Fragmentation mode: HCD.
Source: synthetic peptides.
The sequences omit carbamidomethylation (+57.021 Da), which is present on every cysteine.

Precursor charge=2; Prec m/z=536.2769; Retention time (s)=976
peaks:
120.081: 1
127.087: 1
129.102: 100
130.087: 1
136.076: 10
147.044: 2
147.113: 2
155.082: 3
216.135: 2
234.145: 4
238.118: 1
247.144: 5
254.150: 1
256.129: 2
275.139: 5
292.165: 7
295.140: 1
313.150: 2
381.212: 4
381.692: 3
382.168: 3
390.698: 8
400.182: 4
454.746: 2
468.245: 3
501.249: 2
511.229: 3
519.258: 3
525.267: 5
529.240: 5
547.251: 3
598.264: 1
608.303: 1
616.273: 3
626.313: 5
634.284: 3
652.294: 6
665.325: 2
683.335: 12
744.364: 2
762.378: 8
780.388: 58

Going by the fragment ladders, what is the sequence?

Precursor (2+) at m/z 536.2769: neutral mass 1070.539 Da.

The y series is read from the C-terminus and starts from water plus a proton (19.018):
y1 147.113: +128.095 = K
y2 234.145: +87.032 = S
y3 381.212: +147.067 = F
y4 468.245: +87.033 = S
y5 525.267: +57.022 = G
y6 626.313: +101.046 = T
y7 683.335: +57.022 = G
y8 780.388: +97.053 = P
Difference between MH+ and the last y ion: 291.16 = a gap that fits K + Y (order open)

Sequence with mass gaps: <291.16>PGTGSFSK.

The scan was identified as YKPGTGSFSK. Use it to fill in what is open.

The gap of 291.16 is YK, calculated 291.158.
Its calculated mass is 1070.540 Da, and the precursor gives 1070.539.

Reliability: almost certain
Ions assigned: 120.081 is F immonium; 127.087 is internal PG-CO; 129.102 is y1-H2O; 130.087 is y1-NH3; 136.076 is Y immonium; 147.113 is y1; 155.082 is internal PG; 216.135 is y2-H2O; 234.145 is y2; 238.118 is internal PGT-H2O; 256.129 is internal PGT; 275.139 is b2-NH3; 292.165 is b2; 313.150 is internal PGTG; 381.212 is y3; 381.692 is y8-H2O++; 390.698 is y8++; 400.182 is internal PGTGS; 454.746 is y9++; 468.245 is y4; 525.267 is y5; 547.251 is internal PGTGSF; 608.303 is y6-H2O; 626.313 is y6; 665.325 is y7-H2O; 683.335 is y7; 762.378 is y8-H2O; 780.388 is y8